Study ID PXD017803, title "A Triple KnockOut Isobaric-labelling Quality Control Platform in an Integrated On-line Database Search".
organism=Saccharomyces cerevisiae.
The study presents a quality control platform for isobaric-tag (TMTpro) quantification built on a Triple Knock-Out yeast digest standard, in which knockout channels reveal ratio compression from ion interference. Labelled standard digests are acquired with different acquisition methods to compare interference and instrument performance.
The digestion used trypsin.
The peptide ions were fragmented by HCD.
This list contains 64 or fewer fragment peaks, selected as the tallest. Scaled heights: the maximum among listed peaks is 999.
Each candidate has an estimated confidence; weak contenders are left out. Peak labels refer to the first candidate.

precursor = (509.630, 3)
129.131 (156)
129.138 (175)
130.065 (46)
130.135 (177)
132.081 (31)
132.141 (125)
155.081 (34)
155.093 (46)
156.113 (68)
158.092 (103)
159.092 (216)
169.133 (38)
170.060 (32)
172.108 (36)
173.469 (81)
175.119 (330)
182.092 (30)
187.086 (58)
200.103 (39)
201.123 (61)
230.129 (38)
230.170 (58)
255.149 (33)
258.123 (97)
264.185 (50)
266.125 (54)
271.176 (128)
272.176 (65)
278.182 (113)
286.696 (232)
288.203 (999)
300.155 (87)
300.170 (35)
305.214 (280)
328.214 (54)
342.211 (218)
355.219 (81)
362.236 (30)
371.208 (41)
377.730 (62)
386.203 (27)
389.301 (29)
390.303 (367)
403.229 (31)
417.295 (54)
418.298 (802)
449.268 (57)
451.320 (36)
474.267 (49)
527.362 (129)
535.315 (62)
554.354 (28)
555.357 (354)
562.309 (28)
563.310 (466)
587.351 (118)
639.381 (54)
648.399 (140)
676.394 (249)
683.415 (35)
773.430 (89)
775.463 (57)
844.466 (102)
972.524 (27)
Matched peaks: 158.092 y_1-17; 159.092 immonium W; 172.108 internal QA-28; 175.119 y_1; 200.103 internal QA; 230.129 internal AW-28; 258.123 internal AW; 266.125 internal HQ; 271.176 y_2-17; 272.176 internal WL-28; 278.182 b_2^2; 288.203 y_2; 300.155 internal LAD; 300.170 internal WL; 305.214 whole tag; 342.211 b_3^2; 371.208 internal AWL; 377.730 b_4^2; 386.203 y_3-17; 390.303 a_1; 403.229 y_3; 418.298 b_1; 474.267 y_4; 527.362 a_2; 555.357 b_2; 587.351 y_5; 683.415 b_3; 773.430 y_6; 844.466 y_7; 972.524 y_8
Candidate: (itraq8)-IHQAWLADLR
Confidence: 99%
Other contenders: none
Modified residues: an iTRAQ 8-plex tag on the N-terminus
Formula: C63[13C]7H111N20[15N]O17
Intensity explained: 63%
Bonds covered: 9 of 9
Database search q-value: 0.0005
Species: Saccharomyces cerevisiae
Observed mass: 1525.868 Da
Residues the ladder does not order: none